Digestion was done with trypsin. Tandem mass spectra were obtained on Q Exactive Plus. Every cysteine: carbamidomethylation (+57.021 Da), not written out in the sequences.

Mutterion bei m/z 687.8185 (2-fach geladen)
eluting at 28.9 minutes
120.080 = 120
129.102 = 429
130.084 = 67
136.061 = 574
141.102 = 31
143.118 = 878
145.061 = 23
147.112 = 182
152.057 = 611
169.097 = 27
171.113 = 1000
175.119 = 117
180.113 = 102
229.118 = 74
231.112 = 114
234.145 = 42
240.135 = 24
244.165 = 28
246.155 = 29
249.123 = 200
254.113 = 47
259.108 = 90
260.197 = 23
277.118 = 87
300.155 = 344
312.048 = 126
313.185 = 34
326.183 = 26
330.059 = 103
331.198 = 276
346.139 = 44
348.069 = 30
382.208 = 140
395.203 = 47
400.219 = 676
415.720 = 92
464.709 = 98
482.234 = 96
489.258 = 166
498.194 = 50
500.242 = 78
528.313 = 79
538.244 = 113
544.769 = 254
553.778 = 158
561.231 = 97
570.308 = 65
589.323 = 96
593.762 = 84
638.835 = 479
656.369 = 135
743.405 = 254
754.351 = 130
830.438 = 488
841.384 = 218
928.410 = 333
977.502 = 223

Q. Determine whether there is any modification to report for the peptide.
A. Yes, phosphorylation on S10.

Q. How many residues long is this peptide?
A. Length: 13 residues.

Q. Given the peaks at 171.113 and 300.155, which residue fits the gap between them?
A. Spacing 129.042 -> glutamate (E), residue mass 129.043.

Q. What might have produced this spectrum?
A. {"AVEFSSGAKS(+79.97)PSK": 0.99}

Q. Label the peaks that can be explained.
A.
y1 +K 147.112
y2 +S 234.145
y3 +P 331.198
y4 +S(+79.97) 498.194
y7 +GAK 754.351
y8 +S 841.384
y9 +S 928.410
y9++ 464.709
y10++ +F 538.244
b2 +AV 171.113
b3 +E 300.155
y1-H2O 129.102
y1-NH3 130.084
y3-H2O 313.185
y4-H3PO4 400.219
y5-H3PO4 528.313
y7-H3PO4 656.369
y8-H3PO4 743.405
y9-H3PO4 830.438
y9-H3PO4++ 415.720
y10-H3PO4 977.502
y10-H3PO4++ 489.258
y11-H3PO4++ 553.778
y11-H2O++ 593.762
a2 143.118
prec-H3PO4++ 638.835
int. SG 145.061
int. VE 229.118
int. EF-CO 249.123
int. EF-H2O 259.108
int. EF 277.118
imm. F 120.080

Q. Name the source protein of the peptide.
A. Adenomatous polyposis coli protein (APC, P25054), residues 1351 to 1363.

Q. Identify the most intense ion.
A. The signal at m/z 171.113 corresponds to b2, namely the first 2 residues (AV), charge 1+.